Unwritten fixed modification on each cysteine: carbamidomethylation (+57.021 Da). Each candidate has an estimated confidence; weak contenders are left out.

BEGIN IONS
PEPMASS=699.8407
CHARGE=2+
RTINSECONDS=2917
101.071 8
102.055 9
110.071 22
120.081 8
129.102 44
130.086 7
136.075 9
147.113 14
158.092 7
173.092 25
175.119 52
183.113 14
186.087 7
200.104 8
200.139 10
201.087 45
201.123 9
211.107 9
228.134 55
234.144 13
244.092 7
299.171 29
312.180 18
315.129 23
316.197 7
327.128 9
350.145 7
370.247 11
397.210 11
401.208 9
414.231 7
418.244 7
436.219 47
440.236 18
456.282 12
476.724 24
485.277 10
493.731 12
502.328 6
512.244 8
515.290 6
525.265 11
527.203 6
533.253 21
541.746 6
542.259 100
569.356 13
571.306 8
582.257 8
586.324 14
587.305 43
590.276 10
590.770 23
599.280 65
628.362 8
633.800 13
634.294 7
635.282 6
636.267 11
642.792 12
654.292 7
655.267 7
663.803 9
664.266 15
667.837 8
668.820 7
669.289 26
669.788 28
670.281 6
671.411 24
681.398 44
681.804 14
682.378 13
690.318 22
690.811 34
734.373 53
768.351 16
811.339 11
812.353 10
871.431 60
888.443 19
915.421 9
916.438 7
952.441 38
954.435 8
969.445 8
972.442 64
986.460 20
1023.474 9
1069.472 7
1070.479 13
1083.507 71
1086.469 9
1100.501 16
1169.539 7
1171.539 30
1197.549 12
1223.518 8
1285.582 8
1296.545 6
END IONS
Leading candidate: INAQGFNEGAYSK (90%)
PTMs: none
Calculated mass: 1397.6575 Da
Precursor mass error: +6.6 ppm
Matched intensity: 22%
Bond coverage: 10 of 12
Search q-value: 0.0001
Neutral mass: 1397.667 Da
Assignments: 101.071 imm Q, 102.055 imm E, 120.081 imm F, 129.102 y1-H2O+, 130.086 y1-NH3+, 136.075 imm Y, 147.113 y1+, 200.139 a2+, 211.107 b2-NH3+, 228.134 b2+, 234.144 y2+, 299.171 b3+, 397.210 y3+, 525.265 y5+, 541.746 y10-H2O++, 634.294 y12-H2O++, 768.351 y7+, 915.421 y8+, 954.435 y9-H2O+, 972.442 y9+, 1100.501 y10+, 1171.539 y11+, 1285.582 y12+

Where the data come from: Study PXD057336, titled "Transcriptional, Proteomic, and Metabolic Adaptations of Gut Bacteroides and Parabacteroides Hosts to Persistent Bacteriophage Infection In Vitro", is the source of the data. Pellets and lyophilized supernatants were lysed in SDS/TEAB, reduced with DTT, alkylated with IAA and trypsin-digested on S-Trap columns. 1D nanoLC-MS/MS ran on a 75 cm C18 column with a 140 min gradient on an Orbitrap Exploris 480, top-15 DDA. The protease used was trypsin. Peptides were fragmented with HCD and the spectra were recorded on Orbitrap Exploris 480.